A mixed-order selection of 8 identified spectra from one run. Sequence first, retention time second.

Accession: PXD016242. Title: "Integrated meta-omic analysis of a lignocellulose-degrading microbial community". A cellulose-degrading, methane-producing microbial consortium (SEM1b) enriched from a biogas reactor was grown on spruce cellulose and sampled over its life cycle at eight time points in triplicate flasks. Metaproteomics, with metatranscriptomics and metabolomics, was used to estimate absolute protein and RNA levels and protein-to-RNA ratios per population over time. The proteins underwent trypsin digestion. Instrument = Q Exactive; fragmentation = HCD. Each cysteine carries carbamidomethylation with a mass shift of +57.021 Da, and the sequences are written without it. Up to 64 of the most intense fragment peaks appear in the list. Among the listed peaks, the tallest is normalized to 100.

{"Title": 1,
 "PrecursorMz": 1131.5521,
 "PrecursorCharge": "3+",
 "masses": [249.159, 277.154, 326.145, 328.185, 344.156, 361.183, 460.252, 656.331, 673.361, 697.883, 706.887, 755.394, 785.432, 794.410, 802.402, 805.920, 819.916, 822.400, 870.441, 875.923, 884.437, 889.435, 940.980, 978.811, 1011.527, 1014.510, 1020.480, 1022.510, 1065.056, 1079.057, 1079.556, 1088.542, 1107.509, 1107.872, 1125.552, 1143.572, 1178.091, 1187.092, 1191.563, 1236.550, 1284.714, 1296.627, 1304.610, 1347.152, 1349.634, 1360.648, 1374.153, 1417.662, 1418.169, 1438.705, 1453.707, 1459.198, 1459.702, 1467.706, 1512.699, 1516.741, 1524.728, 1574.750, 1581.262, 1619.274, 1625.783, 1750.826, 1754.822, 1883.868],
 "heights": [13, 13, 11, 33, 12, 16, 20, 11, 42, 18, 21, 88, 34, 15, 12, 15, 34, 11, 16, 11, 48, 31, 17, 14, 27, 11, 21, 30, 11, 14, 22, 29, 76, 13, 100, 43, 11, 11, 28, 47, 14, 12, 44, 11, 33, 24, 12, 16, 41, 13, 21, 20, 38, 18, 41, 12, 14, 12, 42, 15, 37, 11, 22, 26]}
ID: EVVMGIRPENIRDEEIYLESMSENVVEGR 99%
Marked peaks: int IY-CO (249.159) | int IY (277.154) | b3 (328.185) | y3-NH3 (344.156) | y3 (361.183) | y4 (460.252) | y6-NH3 (656.331) | y6 (673.361) | b12^2+ (697.883) | b13^2+ (755.394) | b7 (785.432) | y7 (802.402) | b14^2+ (819.916) | b15-NH3^2+ (875.923) | b15^2+ (884.437) | y8 (889.435) | b16^2+ (940.980) | b9 (1011.527) | y9 (1020.480) | b17^2+ (1022.510) | b18^2+ (1079.057) | b18^2+ isotope (1079.556) | y28^3+ (1088.542) | y10 (1107.509) | b19^2+ (1143.572) | b20-H2O^2+ (1178.091) | b20^2+ (1187.092) | y20^2+ (1191.563) | y11 (1236.550) | y22^2+ (1304.610) | y12 (1349.634) | b23^2+ (1360.648) | y23-NH3^2+ (1374.153) | b24^2+ (1417.662) | b24^2+ isotope (1418.169) | y25-NH3^2+ (1459.198) | y25-NH3^2+ isotope (1459.702) | y25^2+ (1467.706) | y13 (1512.699) | b26^2+ (1516.741) | y26-NH3^2+ (1524.728) | b27^2+ (1581.262) | y14 (1625.783) | b15-NH3 (1750.826) | y15 (1754.822) | y16 (1883.868)
Elution time: 43.2 minutes

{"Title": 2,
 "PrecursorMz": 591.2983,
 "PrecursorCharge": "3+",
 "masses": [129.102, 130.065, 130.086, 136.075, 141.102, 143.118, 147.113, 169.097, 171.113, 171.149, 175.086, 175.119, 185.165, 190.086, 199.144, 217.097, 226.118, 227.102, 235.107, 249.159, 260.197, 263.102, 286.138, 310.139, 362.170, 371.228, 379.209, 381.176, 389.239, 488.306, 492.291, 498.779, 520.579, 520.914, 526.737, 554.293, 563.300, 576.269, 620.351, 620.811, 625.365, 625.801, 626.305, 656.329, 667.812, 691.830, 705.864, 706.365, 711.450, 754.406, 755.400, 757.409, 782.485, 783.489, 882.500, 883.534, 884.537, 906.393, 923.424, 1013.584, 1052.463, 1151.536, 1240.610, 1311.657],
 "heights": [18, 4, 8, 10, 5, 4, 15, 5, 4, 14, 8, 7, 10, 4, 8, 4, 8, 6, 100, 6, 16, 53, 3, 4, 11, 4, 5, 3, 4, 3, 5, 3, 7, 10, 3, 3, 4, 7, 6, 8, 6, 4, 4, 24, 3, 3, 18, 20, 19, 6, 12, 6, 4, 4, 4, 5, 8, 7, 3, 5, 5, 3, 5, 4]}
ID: DFVVADENKEHVEIK 99%
Marked peaks: y1-H2O (129.102) | y1-NH3 (130.086) | int VA-CO (143.118) | y1 (147.113) | int VA (171.113) | int VV-CO (171.149) | int VV (199.144) | a2 (235.107) | y2 (260.197) | b2 (263.102) | int VAD (286.138) | b3 (362.170) | y3-H2O (371.228) | y3 (389.239) | y4 (488.306) | y8^2+ (498.779) | y9-H2O^2+ (554.293) | y9^2+ (563.300) | y10^2+ (620.811) | y5 (625.365) | y11^2+ (656.329) | y12^2+ (705.864) | y12^2+ isotope (706.365) | y6 (754.406) | y13^2+ (755.400) | y7 (882.500) | y10 (1240.610) | y11 (1311.657)
Elution time: 14.4 minutes

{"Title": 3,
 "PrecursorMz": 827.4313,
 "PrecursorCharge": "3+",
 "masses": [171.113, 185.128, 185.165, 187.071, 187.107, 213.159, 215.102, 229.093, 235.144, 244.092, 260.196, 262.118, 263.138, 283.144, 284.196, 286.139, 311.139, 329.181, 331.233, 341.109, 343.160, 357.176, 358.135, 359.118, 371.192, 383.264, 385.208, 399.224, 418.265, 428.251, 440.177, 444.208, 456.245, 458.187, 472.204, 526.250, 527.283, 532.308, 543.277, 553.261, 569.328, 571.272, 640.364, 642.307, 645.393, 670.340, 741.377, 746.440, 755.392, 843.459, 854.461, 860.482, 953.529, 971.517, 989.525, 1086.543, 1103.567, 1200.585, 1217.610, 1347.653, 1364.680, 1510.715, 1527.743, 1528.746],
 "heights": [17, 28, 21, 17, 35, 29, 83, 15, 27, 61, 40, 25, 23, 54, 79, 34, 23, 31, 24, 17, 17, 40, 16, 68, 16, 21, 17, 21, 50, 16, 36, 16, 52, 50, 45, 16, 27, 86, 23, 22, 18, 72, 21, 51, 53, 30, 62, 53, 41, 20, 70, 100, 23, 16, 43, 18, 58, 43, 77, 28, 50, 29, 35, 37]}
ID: VDAGDIVALVYFNNENTLNSALK 99%
Marked peaks: int VA (171.113) | int AL (185.128) | int IV-CO (185.165) | int DA (187.071) | a2 (187.107) | int IV (213.159) | b2 (215.102) | int NN (229.093) | int VY-CO (235.144) | int NE (244.092) | y2 (260.196) | int FN (262.118) | int VY (263.138) | int YF-CO (283.144) | int IVA (284.196) | b3 (286.139) | int YF (311.139) | int NTL (329.181) | y3 (331.233) | b4 (343.160) | int AGDI (357.176) | int NNE (358.135) | int DAGD (359.118) | int VALV (383.264) | int GDIV (385.208) | int DIVA (399.224) | y4 (418.265) | b5-H2O (440.177) | b5 (458.187) | y5 (532.308) | y10-H2O^2+ (543.277) | b6-H2O (553.261) | b6 (571.272) | y6 (645.393) | b7 (670.340) | b8 (741.377) | y7 (746.440) | y8-NH3 (843.459) | b9 (854.461) | y8 (860.482) | b10 (953.529) | y9-H2O (971.517) | y9 (989.525) | y10-NH3 (1086.543) | y10 (1103.567) | y11-NH3 (1200.585) | y11 (1217.610) | y12-NH3 (1347.653) | y12 (1364.680) | y13-NH3 (1510.715) | y13 (1527.743) | y13 isotope (1528.746)
Elution time: 59.3 minutes

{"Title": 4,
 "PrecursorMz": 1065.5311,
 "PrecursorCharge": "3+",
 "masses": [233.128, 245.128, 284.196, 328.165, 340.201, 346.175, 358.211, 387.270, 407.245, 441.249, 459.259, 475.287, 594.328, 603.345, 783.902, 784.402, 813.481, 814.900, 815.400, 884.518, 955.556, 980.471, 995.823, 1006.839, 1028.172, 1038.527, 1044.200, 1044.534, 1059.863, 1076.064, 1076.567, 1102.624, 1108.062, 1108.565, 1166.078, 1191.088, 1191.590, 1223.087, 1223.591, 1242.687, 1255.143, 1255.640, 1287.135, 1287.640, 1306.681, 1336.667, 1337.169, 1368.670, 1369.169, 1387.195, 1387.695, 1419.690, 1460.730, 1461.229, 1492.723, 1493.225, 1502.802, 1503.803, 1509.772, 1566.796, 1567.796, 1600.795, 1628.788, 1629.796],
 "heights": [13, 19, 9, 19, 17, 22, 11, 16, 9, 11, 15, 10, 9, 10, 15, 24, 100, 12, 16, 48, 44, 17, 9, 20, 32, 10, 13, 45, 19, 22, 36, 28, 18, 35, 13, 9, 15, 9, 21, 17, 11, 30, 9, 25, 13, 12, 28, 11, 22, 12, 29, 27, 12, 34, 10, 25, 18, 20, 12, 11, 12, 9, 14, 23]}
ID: LPFTYKDDLRDTYPYGM[+15.9949]FAAPLSEIVR 99%
Marked peaks: int PF (245.128) | int PFT-H2O (328.165) | b3-H2O (340.201) | int PFT (346.175) | b3 (358.211) | y3 (387.270) | y7^2+ (407.245) | b4-H2O (441.249) | b4 (459.259) | y5 (603.345) | y14^2+ (783.902) | y14^2+ isotope (784.402) | y7 (813.481) | b13^2+ (814.900) | b13^2+ isotope (815.400) | y8 (884.518) | y9 (955.556) | b8 (980.471) | p-CH4SO^3+ (1044.200) | p-CH4SO^3+ isotope (1044.534) | p-NH3^3+ (1059.863) | y19-CH4SO^2+ (1076.064) | y19-CH4SO^2+ isotope (1076.567) | y10 (1102.624) | y19^2+ (1108.062) | y19^2+ isotope (1108.565) | y21-CH4SO^2+ (1191.088) | y21-CH4SO^2+ isotope (1191.590) | y21^2+ (1223.087) | y21^2+ isotope (1223.591) | y12-CH4SO (1242.687) | y22-CH4SO^2+ (1255.143) | y22-CH4SO^2+ isotope (1255.640) | y22^2+ (1287.135) | y22^2+ isotope (1287.640) | y12 (1306.681) | y23-CH4SO^2+ (1336.667) | y23-CH4SO^2+ isotope (1337.169) | y23^2+ (1368.670) | y23^2+ isotope (1369.169) | y25-CH4SO^2+ (1460.730) | y25-CH4SO^2+ isotope (1461.229) | y25^2+ (1492.723) | y25^2+ isotope (1493.225) | y14-CH4SO (1502.802) | y14-CH4SO isotope (1503.803) | y14 (1566.796) | y14 isotope (1567.796) | a13 (1600.795) | b13 (1628.788) | b13 isotope (1629.796)
Elution time: 41.5 minutes

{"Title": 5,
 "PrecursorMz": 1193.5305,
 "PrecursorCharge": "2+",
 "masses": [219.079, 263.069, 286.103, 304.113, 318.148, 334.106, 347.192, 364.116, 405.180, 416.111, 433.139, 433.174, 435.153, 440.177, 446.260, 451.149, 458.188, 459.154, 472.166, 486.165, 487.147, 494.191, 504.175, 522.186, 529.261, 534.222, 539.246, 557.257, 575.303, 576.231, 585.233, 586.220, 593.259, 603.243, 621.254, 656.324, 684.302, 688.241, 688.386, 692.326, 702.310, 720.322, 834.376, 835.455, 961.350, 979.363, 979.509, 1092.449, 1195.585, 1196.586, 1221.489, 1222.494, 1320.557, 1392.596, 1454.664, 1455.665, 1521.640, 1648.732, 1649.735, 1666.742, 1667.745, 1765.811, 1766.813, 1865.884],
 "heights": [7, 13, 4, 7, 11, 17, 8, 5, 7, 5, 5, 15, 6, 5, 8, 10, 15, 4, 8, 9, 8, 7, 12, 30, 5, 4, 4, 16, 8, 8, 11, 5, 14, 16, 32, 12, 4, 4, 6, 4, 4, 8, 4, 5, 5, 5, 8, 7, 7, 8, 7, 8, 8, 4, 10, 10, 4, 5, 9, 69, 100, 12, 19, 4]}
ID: STDM[+15.9949]AVVPDSGDSEGSFIEVAEK 99%
Marked peaks: b3-H2O (286.103) | b3 (304.113) | int M[+15.9949]AV (318.148) | int DM[+15.9949]A (334.106) | y3 (347.192) | int TDM[+15.9949] (364.116) | b4-H2O (433.139) | int DM[+15.9949]AV (433.174) | int TDM[+15.9949]A (435.153) | y4 (446.260) | b4 (451.149) | b5-CH4SO (458.188) | int PDSGD (472.166) | a5 (494.191) | b5-H2O (504.175) | b5 (522.186) | b6-CH4SO (557.257) | y5 (575.303) | a6 (593.259) | b6-H2O (603.243) | b6 (621.254) | b7-CH4SO (656.324) | y6 (688.386) | a7 (692.326) | b7-H2O (702.310) | b7 (720.322) | y7 (835.455) | y9 (979.509) | y11 (1195.585) | y11 isotope (1196.586) | y14 (1454.664) | y14 isotope (1455.665) | y16-H2O (1648.732) | y16-H2O isotope (1649.735) | y16 (1666.742) | y16 isotope (1667.745) | y17 (1765.811) | y17 isotope (1766.813)
Elution time: 27.1 minutes

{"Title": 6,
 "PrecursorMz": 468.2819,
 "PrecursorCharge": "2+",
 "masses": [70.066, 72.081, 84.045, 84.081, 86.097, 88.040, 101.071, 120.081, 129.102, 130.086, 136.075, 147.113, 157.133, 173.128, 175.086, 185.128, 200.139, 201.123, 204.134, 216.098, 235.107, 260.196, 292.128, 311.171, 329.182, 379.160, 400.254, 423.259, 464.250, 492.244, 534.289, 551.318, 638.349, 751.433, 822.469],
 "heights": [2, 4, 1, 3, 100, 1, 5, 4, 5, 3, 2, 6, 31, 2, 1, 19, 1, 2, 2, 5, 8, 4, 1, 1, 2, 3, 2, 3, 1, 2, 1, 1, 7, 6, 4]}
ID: LALSQYLK 99%
Marked peaks: immonium Q-NH3 (84.045) | immonium K-NH3 (84.081) | immonium L/I (86.097) | immonium Q (101.071) | y1-H2O (129.102) | y1-NH3 (130.086) | immonium Y (136.075) | y1 (147.113) | a2 (157.133) | int LS-CO (173.128) | b2 (185.128) | int LS (201.123) | int SQ (216.098) | y2 (260.196) | int QY (292.128) | int LSQ-H2O (311.171) | int LSQ (329.182) | int SQY (379.160) | y3 (423.259) | int LSQY (492.244) | y4-NH3 (534.289) | y4 (551.318) | y5 (638.349) | y6 (751.433) | y7 (822.469)
Elution time: 22.2 minutes

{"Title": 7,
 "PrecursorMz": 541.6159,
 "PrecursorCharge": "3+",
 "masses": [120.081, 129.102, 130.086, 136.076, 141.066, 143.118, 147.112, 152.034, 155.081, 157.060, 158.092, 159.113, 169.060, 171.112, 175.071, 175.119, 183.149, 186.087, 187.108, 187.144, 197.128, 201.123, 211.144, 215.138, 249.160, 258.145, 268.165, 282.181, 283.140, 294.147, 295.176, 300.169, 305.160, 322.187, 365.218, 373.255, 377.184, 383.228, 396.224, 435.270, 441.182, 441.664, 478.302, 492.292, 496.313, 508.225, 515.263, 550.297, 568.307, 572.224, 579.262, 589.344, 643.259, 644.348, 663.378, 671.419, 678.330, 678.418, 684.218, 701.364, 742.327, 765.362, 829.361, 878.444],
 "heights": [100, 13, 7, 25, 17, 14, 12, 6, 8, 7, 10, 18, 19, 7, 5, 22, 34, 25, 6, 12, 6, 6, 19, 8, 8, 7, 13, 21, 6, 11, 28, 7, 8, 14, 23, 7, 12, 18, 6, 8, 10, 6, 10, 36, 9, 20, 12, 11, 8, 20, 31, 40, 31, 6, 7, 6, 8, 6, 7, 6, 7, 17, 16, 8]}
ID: ANPIATILSVAMM[+15.9949]M[+15.9949]K 95%
Marked peaks: y1-H2O (129.102) | y1-NH3 (130.086) | y1 (147.112) | a2 (158.092) | b2-NH3 (169.060) | b2 (186.087) | int SVA (258.145) | int PIA (282.181) | b3 (283.140) | y2 (294.147) | y3-CH4SO (377.184) | int PIAT (383.228) | b4 (396.224) | y3 (441.182) | int PIATI (496.313) | y4-CH4SO (508.225) | b6-H2O (550.297) | b6 (568.307) | y4 (572.224) | y5-CH4SO (579.262) | y5 (643.259) | b7-H2O (663.378) | y6-CH4SO (678.330) | y6 (742.327) | y7-CH4SO (765.362) | y7 (829.361) | y8-CH4SO (878.444)
Elution time: 54.0 minutes

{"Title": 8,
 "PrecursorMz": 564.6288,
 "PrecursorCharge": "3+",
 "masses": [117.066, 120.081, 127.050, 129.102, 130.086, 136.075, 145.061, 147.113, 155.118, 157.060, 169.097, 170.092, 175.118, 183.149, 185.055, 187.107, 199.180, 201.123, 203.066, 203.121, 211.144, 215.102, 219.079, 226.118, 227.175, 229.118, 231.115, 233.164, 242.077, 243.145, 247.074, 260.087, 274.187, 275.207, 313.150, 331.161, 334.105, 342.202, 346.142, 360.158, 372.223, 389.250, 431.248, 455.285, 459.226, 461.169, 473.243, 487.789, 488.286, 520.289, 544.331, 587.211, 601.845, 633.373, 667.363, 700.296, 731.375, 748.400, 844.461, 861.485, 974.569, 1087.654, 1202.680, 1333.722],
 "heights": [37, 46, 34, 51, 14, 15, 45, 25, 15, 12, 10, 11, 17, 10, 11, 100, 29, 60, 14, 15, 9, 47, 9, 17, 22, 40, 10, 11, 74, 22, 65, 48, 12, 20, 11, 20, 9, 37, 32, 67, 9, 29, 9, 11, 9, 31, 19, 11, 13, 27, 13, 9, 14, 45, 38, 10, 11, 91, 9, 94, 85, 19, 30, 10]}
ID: GSDVMDILLDLMNKK 99%
Marked peaks: a2 (117.066) | b2-H2O (127.050) | y1-H2O (129.102) | y1-NH3 (130.086) | b2 (145.061) | y1 (147.113) | int SD-H2O (185.055) | int DV-CO (187.107) | int IL-CO (199.180) | int DI-CO (201.123) | int SD (203.066) | int VM-CO (203.121) | int DV (215.102) | int MD-CO (219.079) | int IL (227.175) | int DI (229.118) | int VM (231.115) | b3-H2O (242.077) | int NK (243.145) | int MD (247.074) | b3 (260.087) | y2 (275.207) | int DIL (342.202) | int DVM (346.142) | int MDI (360.158) | y3-NH3 (372.223) | y3 (389.250) | y7^2+ (431.248) | int DILL (455.285) | int VMDI (459.226) | int DVMD (461.169) | int MDIL (473.243) | y8^2+ (487.789) | y8^2+ isotope (488.286) | y4 (520.289) | y9^2+ (544.331) | b6-H2O (587.211) | y10^2+ (601.845) | y5 (633.373) | y11^2+ (667.363) | b7-H2O (700.296) | y6-NH3 (731.375) | y6 (748.400) | y7-NH3 (844.461) | y7 (861.485) | y8 (974.569) | y9 (1087.654) | y10 (1202.680) | y11 (1333.722)
Elution time: 55.0 minutes